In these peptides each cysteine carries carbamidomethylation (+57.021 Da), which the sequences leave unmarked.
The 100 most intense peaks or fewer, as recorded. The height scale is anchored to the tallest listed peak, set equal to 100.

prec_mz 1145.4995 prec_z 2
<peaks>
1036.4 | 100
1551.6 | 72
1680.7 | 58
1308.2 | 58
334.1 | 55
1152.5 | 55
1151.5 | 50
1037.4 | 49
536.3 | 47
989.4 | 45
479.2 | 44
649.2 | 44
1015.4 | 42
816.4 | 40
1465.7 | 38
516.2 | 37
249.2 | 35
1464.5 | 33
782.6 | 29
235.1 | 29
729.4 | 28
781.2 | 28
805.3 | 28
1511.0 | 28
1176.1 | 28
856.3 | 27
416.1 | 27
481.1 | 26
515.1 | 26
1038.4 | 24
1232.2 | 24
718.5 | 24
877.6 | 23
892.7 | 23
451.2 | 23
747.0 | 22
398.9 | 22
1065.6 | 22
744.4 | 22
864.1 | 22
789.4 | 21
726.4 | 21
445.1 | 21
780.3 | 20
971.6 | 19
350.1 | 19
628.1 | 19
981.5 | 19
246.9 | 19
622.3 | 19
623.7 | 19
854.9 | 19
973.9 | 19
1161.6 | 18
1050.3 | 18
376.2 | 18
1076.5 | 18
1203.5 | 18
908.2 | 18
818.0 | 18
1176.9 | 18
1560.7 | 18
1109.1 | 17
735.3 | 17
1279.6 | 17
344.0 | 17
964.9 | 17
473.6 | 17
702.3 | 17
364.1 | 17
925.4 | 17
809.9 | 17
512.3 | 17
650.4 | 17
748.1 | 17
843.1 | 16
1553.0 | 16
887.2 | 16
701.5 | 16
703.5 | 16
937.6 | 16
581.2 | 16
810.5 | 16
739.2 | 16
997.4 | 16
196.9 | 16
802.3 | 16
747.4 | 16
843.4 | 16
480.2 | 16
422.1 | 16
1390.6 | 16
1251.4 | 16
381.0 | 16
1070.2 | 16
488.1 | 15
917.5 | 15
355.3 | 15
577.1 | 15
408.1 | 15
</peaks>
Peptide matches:
1. VM(+15.99)SYIESGQQDGAQMLCGGSR (secure)
Formula: C91H148N28O35S3; Calculated mass: 2288.9824 Da; Matched intensity: 28%; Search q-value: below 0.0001; From protein: Aldehyde dehydrogenase (Acceptor) (Tery_2599, Q111M9); Protein positions: 348-368; Observed mass: 2288.984 Da
Matched peaks: 376.2 is y4+, 536.3 is y5+, 649.2 is y6+, 780.3 is y7+, 908.2 is y8+, 1036.4 is y10+, 1151.5 is y11+, 1279.6 is y12+, 1464.5 is y14+, 1551.6 is y15+, 1680.7 is y16+, 334.1 is b3+, 739.2 is b6+, 1390.6 is y13-NH3+, 479.2 is b4-H2O+, 480.2 is b4-H2O+ isotope, 650.4 is y6+ isotope, 1037.4 is y10+ isotope

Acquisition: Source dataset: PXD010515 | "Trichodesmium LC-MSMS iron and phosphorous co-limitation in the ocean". Organism of origin: Trichodesmium erythraeum IMS101. The sample: strain: IMS101. For digestion, trypsin was used. The measurements were made on Orbitrap Fusion. Fragments were measured at unit resolution, so match them within 0.5 m/z.